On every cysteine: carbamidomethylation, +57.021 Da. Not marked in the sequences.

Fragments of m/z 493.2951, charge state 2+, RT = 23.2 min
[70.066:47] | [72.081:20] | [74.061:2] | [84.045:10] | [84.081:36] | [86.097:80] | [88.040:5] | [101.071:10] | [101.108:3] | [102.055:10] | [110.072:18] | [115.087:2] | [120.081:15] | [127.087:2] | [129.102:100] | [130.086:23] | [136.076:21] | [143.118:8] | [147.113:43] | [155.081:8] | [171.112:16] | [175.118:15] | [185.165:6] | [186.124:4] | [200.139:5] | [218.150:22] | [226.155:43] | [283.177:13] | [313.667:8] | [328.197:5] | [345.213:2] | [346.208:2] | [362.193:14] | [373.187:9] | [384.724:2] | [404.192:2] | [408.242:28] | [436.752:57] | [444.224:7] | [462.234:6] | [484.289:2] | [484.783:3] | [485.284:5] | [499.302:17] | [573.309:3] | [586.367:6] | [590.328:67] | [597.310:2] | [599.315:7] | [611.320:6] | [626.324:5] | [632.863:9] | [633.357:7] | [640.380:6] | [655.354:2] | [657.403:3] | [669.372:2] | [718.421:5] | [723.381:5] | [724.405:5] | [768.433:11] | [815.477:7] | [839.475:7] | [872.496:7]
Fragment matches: 147.11: y1 +K | 218.15: y2 +A | 346.21: y3 +Q | 590.33: y5 +PF | 718.42: y6 +K | 815.48: y7 +P | 408.24: y7(2+) | 872.50: y8 +G | 436.75: y8(2+) | 171.11: b2 +LG | 640.38: b6 | 768.43: b7 +Q | 384.72: b7(2+) | 839.48: b8 +A | 129.10: y1-18 | 130.09: y1-17 | 200.14: y2-18 | 328.20: y3-18 | 143.12: a2 | 484.29: precursor-18(2+) | 484.78: precursor-17(2+) | 127.09: internal-GP-28 | 155.08: internal-GP | 226.16: internal-PK | 283.18: internal-GPK | 373.19: internal-PFQ | 444.22: internal-PFQA | 669.37: internal-PKPFQA | 70.07: imm. P | 84.05: imm. Q-17 | 84.08: imm. K-17 | 86.10: imm. L/I | 101.07: imm. Q | 101.11: imm. K | 120.08: imm. F
Candidate: LGPKPFQAK
Confidence in the match: secure
Elemental formula: C47H76N12O11 | Monoisotopic mass: 984.5757 Da | Bond coverage: 7 of 8 | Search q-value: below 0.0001 | Precursor neutral mass: 984.576 Da

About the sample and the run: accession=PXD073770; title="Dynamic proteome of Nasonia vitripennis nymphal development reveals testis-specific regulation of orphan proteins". The specimen is from Nasonia vitripennis. Enzyme: trypsin. The instrument was Q Exactive HF.